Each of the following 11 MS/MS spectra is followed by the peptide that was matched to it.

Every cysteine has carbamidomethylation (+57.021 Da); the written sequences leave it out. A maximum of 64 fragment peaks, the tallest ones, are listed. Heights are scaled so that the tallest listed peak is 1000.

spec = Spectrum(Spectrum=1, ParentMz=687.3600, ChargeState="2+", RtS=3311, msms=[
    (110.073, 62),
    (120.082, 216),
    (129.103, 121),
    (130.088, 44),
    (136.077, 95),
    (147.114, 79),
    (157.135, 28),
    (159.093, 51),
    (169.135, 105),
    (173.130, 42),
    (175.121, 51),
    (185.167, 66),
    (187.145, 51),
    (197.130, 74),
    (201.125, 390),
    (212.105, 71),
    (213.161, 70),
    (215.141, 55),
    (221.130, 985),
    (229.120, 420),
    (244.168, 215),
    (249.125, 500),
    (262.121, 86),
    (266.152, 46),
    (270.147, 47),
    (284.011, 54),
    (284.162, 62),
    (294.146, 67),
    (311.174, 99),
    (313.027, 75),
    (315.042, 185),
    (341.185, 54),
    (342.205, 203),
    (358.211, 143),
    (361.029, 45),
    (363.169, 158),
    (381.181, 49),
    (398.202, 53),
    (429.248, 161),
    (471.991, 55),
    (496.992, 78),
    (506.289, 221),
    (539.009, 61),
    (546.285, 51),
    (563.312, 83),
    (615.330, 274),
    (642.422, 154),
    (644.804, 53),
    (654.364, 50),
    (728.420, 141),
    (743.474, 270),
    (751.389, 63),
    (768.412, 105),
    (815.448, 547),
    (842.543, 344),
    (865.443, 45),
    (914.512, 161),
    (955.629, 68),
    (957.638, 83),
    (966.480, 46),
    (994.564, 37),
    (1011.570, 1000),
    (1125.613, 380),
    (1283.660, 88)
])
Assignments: y1 +K at 147.114, y2 +P at 244.168, y3 +N at 358.211, y4 +A at 429.248, y5 +W at 615.330, y6 +L at 728.420, y7 +S at 815.448, y8 +V at 914.512, y9 +P at 1011.570, y9++ at 506.289, y10 +N at 1125.613, y10++ at 563.312, b2 +TF at 249.125, b3 +N at 363.169, y1-H2O at 129.103, y1-NH3 at 130.088, y3-NH3 at 341.185, a2 at 221.130, PV-CO internal at 169.135, SL-CO internal at 173.130, PV internal at 197.130, SL internal at 201.125, NP internal at 212.105, FN internal at 262.121, PVS-H2O internal at 266.152, PVS internal at 284.162, NPV internal at 311.174, PVSLWA internal at 654.364, Imm-F at 120.082, Imm-W at 159.093
Match: TFNPVSLWANPK - probable

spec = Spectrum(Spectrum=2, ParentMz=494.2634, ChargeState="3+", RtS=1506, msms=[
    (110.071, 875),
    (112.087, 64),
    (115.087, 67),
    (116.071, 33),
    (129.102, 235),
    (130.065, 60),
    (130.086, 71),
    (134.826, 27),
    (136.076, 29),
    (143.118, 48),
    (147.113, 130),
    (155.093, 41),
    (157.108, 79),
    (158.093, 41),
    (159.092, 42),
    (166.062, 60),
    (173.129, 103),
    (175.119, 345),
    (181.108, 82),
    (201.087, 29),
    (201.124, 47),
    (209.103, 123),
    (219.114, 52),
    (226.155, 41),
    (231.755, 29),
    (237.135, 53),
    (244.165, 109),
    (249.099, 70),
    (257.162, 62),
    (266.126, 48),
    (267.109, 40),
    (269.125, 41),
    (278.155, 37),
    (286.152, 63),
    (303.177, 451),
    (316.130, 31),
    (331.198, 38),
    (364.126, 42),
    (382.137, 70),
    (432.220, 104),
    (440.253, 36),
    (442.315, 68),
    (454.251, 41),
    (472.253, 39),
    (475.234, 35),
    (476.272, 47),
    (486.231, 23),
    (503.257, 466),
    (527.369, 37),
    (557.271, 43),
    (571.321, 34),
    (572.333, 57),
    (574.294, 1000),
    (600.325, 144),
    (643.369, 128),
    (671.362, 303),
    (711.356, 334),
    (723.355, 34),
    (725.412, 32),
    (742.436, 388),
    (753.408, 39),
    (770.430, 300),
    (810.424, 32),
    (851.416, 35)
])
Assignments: y1 +R at 175.119, y2 +Q at 303.177, y3 +E at 432.220, y4 +A at 503.257, y5 +A at 574.294, y6 +H at 711.356, y7 +V at 810.424, b4 at 600.325, b5 +A at 671.362, b6 +V at 770.430, b7++ +H at 454.251, y1-H2O at 157.108, y1-NH3 at 158.093, y2-NH3 at 286.152, y4-NH3 at 486.231, y5-NH3 at 557.271, b6-NH3 at 753.408, a4 at 572.333, a5 at 643.369, a6 at 742.436, HA-CO internal at 181.108, EA internal at 201.087, HA internal at 209.103, VH internal at 237.135, WE internal at 316.130, Imm-H at 110.071, Imm-R-NH3 at 112.087, Imm-W at 159.092
Match: RKWEAVHAAEQR - confident

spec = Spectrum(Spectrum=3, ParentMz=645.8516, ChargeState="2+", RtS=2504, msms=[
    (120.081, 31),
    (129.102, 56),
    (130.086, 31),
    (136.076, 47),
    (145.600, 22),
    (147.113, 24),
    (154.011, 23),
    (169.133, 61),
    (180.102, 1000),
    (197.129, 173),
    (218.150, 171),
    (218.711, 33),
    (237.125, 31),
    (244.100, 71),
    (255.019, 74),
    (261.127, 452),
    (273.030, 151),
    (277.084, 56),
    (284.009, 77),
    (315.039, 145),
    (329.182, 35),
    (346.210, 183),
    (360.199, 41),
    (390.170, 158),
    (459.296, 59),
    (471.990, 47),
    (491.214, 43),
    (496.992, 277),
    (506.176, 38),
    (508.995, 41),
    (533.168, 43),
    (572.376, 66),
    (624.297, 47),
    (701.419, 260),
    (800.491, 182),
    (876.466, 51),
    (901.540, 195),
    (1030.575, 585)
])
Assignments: y1 +K at 147.113, y2 +A at 218.150, y3 +Q at 346.210, y4 +L at 459.296, y5 +L at 572.376, y6 +E at 701.419, y7 +V at 800.491, y8 +T at 901.540, y9 +E at 1030.575, b2 +LM[+15.9949] at 261.127, b3 +E at 390.170, b4 +T at 491.214, y1-H2O at 129.102, y1-NH3 at 130.086, y3-NH3 at 329.182, b2-CH4SO at 197.129, M[+15.9949]E internal at 277.084
Match: LM[+15.9949]ETVELLQAK - confident

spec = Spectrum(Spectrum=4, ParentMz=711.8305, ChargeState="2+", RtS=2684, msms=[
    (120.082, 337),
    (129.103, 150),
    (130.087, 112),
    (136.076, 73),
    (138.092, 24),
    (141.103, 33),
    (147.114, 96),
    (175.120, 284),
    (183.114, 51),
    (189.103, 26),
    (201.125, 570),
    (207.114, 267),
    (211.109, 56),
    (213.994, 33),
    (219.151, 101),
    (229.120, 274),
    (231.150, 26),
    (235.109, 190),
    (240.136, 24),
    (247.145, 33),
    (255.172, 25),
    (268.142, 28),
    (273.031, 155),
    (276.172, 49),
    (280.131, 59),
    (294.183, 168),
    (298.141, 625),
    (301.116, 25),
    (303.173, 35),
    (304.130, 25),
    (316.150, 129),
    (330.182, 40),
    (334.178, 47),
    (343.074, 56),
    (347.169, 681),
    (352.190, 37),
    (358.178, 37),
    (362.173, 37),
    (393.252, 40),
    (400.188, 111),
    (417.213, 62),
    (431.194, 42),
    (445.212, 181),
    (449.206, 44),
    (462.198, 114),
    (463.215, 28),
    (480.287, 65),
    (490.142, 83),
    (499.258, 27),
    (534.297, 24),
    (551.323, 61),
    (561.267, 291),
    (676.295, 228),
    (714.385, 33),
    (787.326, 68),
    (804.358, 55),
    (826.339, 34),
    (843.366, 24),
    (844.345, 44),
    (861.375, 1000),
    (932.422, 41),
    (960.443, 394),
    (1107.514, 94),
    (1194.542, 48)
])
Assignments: y1 +R at 175.120, y3 +GD at 347.169, y4 +D at 462.198, y5 +V at 561.267, y6 +D at 676.295, y7 +Q at 804.358, y8 +G at 861.375, y8++ at 431.194, y9 +V at 960.443, y10 +F at 1107.514, y11 +S at 1194.542, b2 +DL at 229.120, b3 +S at 316.150, y7-NH3 at 787.326, y8-H2O at 843.366, y8-NH3 at 844.345, b2-H2O at 211.109, b3-H2O at 298.141, b4-H2O at 445.212, a2 at 201.125, SF-CO internal at 207.114, FV-CO internal at 219.151, SF internal at 235.109, FV internal at 247.145, GQD internal at 301.116, SFV internal at 334.178, VGQD internal at 400.188, Imm-F at 120.082
Match: DLSFVGQDVDGDR - confident

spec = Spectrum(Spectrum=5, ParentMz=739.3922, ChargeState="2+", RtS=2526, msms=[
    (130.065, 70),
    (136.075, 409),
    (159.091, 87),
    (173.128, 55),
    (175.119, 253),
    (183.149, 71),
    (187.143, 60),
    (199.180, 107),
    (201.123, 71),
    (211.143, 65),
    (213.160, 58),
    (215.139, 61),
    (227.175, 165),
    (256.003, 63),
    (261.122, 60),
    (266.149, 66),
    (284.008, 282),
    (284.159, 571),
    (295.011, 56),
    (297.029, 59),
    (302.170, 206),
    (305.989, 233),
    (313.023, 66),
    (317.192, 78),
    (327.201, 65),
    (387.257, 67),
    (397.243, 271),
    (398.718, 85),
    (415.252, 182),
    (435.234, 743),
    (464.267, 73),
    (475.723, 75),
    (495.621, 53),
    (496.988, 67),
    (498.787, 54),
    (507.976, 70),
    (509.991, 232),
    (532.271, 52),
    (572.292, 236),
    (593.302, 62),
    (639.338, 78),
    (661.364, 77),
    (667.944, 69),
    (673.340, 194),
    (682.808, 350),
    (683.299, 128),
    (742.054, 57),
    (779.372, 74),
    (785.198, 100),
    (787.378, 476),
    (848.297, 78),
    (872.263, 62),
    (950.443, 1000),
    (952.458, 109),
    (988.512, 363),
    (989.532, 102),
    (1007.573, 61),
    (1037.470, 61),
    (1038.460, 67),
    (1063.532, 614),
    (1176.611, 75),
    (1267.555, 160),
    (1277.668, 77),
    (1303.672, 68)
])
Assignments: y1 +R at 175.119, y3 +PY at 435.234, y4 +H at 572.292, y5 +T at 673.340, y6 +N at 787.378, y7 +Y at 950.443, y7++ at 475.723, y8 +L at 1063.532, y8++ at 532.271, y9 +L at 1176.611, y10 +T at 1277.668, y10++ at 639.338, b2 +LS at 201.123, b3 +T at 302.170, b4 +L at 415.252, b11 at 1303.672, b3-H2O at 284.159, b4-H2O at 397.243, a2 at 173.128, a4 at 387.257, TL-CO internal at 187.143, LL-CO internal at 199.180, TL internal at 215.139, LL internal at 227.175, PY internal at 261.122, Imm-Y at 136.075
Match: LSTLLYNTHPYR - confident

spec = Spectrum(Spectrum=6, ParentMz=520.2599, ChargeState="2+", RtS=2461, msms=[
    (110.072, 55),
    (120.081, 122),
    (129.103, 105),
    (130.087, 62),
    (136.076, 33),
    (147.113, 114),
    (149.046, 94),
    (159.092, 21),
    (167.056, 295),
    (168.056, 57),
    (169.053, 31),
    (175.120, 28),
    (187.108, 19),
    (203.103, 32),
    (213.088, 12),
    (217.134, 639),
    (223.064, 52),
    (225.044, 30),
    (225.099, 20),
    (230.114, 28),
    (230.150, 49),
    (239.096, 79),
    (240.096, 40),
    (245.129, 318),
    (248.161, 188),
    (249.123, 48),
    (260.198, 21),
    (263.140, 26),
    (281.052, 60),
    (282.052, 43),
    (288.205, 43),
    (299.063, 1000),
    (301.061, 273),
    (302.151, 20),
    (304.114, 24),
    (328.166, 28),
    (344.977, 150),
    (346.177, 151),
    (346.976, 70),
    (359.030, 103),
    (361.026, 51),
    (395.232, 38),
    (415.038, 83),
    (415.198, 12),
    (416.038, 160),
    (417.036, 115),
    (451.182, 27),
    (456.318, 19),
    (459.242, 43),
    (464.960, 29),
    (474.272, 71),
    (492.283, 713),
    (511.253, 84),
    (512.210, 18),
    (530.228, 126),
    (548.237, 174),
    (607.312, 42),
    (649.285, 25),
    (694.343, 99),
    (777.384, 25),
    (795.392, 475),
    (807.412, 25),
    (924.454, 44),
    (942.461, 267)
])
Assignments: y1 +K at 147.113, y2 +T at 248.161, y3 +F at 395.232, y4 +P at 492.283, y5 +D at 607.312, y6 +S at 694.343, y7 +T at 795.392, y8 +F at 942.461, b2 +PF at 245.129, b3 +T at 346.177, b5 +SD at 548.237, y1-H2O at 129.103, y1-NH3 at 130.087, y2-H2O at 230.150, y4-H2O at 474.272, y7-H2O at 777.384, y8-H2O at 924.454, b3-H2O at 328.166, b4-H2O at 415.198, b5-H2O at 530.228, a2 at 217.134, precursor-H2O++ at 511.253, DP internal at 213.088, FT internal at 249.123, TSD internal at 304.114, FTSD internal at 451.182, Imm-F at 120.081
Match: PFTSDPFTK - confident

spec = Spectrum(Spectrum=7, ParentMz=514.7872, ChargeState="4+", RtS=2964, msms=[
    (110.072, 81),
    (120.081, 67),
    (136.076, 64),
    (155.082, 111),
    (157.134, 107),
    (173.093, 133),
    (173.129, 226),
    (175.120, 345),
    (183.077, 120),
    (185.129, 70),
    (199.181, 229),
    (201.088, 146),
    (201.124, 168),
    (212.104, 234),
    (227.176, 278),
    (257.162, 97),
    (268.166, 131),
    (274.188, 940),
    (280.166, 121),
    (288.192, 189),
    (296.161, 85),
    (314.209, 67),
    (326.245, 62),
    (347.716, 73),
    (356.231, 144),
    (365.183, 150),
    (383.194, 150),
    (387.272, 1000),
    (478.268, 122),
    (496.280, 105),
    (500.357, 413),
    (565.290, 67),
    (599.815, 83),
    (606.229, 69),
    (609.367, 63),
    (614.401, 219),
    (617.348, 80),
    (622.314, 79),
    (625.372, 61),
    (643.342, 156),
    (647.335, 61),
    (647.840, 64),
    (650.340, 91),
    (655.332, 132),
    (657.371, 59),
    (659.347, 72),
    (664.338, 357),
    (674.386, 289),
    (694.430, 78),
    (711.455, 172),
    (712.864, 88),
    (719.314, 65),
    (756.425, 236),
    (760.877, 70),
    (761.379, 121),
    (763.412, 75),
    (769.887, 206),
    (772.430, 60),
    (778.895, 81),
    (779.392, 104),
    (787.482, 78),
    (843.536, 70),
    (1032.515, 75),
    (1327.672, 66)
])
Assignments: y1 +R at 175.120, y2 +V at 274.188, y3 +L at 387.272, y4 +L at 500.357, y5 +N at 614.401, y6 +P at 711.455, y6++ at 356.231, b2 +EA at 201.088, b14++ at 778.895, y2-NH3 at 257.162, y6-NH3 at 694.430, y6-NH3++ at 347.716, y13-NH3++ at 763.412, b2-H2O at 183.077, b3-H2O at 296.161, b4-H2O at 383.194, b5-H2O at 496.280, b6-H2O at 609.367, b11-H2O++ at 599.815, b12-H2O at 1327.672, b12-H2O++ at 664.338, b13-H2O++ at 712.864, b14-H2O++ at 769.887, a2 at 173.093, AI-CO internal at 157.134, IS-CO internal at 173.129, AI internal at 185.129, LI-CO internal at 199.181, IS internal at 201.124, PN internal at 212.104, LI internal at 227.176, ISL internal at 314.209, LLV internal at 326.245, Imm-H at 110.072, b14++ isotope at 779.392
Match: EAISLIIHHDSEPNLLVR - probable

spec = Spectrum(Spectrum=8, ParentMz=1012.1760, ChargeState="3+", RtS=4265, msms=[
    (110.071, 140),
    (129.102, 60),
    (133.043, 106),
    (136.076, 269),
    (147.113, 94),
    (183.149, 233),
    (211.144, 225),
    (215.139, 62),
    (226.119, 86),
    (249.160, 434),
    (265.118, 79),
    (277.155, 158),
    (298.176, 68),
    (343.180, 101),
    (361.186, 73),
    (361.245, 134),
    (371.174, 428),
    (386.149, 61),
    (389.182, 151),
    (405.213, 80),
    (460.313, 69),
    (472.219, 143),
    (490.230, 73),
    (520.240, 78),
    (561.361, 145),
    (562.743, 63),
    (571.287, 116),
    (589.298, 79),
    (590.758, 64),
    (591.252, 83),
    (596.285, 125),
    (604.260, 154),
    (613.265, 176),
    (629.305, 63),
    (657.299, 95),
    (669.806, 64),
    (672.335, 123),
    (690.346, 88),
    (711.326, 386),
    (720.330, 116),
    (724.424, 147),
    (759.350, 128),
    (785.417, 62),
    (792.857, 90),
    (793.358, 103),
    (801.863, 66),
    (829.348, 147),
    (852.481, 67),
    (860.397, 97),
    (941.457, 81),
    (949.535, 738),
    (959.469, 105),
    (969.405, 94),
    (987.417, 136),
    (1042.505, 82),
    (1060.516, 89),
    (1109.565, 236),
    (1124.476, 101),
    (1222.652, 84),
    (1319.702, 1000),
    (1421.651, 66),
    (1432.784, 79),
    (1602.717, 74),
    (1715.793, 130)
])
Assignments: y1 +K at 147.113, y3 +TI at 361.245, y4 +V at 460.313, y5 +T at 561.361, y6 +Y at 724.424, y8 +GA at 852.481, y9 +P at 949.535, y10 +C at 1109.565, y11 +L at 1222.652, y12 +P at 1319.702, y13 +I at 1432.784, b2 +YI at 277.155, b3 +Q at 405.213, b4 +D at 520.240, b5 +H at 657.299, b7 +GD at 829.348, b9 +GT at 987.417, b10 +H at 1124.476, b10++ at 562.743, b11++ +T at 613.265, b12++ +I at 669.806, b13++ +T at 720.330, b14 +Y at 1602.717, b14++ at 801.863, b15 +I at 1715.793, y1-H2O at 129.102, b9-H2O at 969.405, b11-H2O++ at 604.260, b13-H2O at 1421.651, b13-H2O++ at 711.326, b14-H2O++ at 792.857, a2 at 249.160, a5 at 629.305, IP-CO internal at 183.149, IP internal at 211.144, TI internal at 215.139, PGA internal at 226.119, TY internal at 265.118, PLC internal at 371.174, CPGA internal at 386.149, PGAY internal at 389.182, PGAYT internal at 490.230, PGAYTV internal at 589.298, PLCPGA internal at 596.285, Imm-H at 110.071, Imm-C(cam) at 133.043, Imm-Y at 136.076, b14-H2O++ isotope at 793.358
Match: YIQDHGDGTHTITYIPLCPGAYTVTIK - confident

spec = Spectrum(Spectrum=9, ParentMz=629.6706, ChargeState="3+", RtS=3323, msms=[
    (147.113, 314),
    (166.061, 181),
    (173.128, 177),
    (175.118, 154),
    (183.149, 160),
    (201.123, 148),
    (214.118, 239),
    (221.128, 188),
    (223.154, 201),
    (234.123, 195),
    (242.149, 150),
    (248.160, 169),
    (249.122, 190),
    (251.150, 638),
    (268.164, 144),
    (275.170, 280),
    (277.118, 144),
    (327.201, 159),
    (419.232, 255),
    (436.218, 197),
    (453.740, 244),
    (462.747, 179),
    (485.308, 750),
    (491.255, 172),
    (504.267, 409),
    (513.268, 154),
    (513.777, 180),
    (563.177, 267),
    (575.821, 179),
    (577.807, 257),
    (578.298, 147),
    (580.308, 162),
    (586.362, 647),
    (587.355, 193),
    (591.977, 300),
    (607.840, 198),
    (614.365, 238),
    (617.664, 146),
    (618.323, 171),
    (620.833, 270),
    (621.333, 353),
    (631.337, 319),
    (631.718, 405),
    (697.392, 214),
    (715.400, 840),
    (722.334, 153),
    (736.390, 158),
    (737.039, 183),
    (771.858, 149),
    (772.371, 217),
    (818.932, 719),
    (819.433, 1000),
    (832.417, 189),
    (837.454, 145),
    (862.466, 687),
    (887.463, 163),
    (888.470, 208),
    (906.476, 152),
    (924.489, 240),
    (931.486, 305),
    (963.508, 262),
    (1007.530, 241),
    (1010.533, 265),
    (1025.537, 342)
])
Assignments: y1 +K at 147.113, y3 +GA at 275.170, y5 +PL at 485.308, y6 +T at 586.362, y7 +E at 715.400, y8 +F at 862.466, y9 +T at 963.508, y15++ at 818.932, y16++ +H at 887.463, y16+++ at 591.977, b2 +LH at 251.150, b7 at 837.454, b7++ at 419.232, b8 +S at 924.489, b8++ at 462.747, b9 +T at 1025.537, b9++ at 513.268, y2-NH3 at 201.123, y7-H2O at 697.392, b7-H2O at 819.433, b8-H2O at 906.476, b8-H2O++ at 453.740, b9-H2O at 1007.530, b9-H2O++ at 504.267, b10-H2O++ at 577.807, b10-NH3++ at 578.298, a2 at 223.154, TF-CO internal at 221.128, LGA internal at 242.149, TF internal at 249.122, PLG internal at 268.164, FE internal at 277.118
Match: LHLRSETSTFETPLGAK - confident

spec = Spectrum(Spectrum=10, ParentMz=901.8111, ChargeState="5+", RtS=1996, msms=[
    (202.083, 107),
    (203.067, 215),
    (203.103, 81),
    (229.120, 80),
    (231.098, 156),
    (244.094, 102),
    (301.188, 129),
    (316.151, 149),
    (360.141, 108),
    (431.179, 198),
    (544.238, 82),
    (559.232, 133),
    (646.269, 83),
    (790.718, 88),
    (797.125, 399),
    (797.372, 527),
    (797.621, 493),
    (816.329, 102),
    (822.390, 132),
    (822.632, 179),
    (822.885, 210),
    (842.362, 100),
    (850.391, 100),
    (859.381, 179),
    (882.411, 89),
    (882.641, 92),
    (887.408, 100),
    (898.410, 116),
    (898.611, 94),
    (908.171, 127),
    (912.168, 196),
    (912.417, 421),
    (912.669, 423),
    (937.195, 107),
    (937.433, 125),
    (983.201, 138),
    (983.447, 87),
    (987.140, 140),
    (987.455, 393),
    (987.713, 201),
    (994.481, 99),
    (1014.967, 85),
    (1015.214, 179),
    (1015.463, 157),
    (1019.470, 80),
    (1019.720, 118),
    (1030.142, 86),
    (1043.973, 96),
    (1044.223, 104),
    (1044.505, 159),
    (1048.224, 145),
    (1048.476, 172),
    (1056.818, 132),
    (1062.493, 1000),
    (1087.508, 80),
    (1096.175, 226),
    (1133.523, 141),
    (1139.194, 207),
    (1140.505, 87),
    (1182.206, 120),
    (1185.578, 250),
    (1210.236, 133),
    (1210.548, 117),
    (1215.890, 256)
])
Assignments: y3 +GPK at 301.188, y17++ at 994.481, y19++ +AD at 1087.508, y21++ +PV at 1185.578, y21+++ at 790.718, y27+++ at 1030.142, y28+++ +P at 1062.493, y29+++ +T at 1096.175, y30+++ +E at 1139.194, y31+++ +E at 1182.206, y32+++ +T at 1215.890, b2 +SD at 203.067, b3 +L at 316.151, b4 +D at 431.179, b5 +Q at 559.232, b6 +S at 646.269, b8 +NV at 859.381, b8-NH3 at 842.362, TEE internal at 360.141
Match: SDLDQSNVTEETPEGEEHHPVADTENKENEVEEVKEEGPK via the M+1 peak - probable

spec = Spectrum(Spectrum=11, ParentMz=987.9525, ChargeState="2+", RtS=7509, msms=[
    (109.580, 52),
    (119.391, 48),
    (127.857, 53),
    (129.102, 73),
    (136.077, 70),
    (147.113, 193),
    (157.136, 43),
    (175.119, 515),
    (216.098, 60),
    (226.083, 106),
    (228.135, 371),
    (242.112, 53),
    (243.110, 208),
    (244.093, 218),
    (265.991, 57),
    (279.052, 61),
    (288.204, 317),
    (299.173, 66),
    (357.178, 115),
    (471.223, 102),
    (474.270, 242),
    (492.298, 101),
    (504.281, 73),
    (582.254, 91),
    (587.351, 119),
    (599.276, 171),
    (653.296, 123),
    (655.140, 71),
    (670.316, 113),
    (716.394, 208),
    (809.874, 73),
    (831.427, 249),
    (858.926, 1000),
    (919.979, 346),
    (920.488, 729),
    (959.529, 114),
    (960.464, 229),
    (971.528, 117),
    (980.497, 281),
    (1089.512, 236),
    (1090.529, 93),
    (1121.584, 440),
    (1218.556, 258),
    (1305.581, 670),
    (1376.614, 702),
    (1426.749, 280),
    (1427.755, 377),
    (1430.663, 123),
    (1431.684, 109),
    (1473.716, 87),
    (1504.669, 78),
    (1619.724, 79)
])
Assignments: y1 +R at 175.119, y2 +L at 288.204, y4 +GE at 474.270, y5 +L at 587.351, y6 +E at 716.394, y7 +D at 831.427, y8 +E at 960.464, y9 +E at 1089.512, y10 +E at 1218.556, y11 +S at 1305.581, y11++ at 653.296, y12 +A at 1376.614, y13 +Q at 1504.669, y14++ +N at 809.874, b2 +LN at 228.135, b3 +E at 357.178, b4 +N at 471.223, b5 +Q at 599.276, b6 +A at 670.316, b5-NH3 at 582.254, NE-CO internal at 216.098, NE-H2O internal at 226.083, NQ internal at 243.110, NE internal at 244.093
Match: LNENQASEEEDELGELR - confident

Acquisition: This sample is of Homo sapiens origin. Note that fragmentation was by HCD.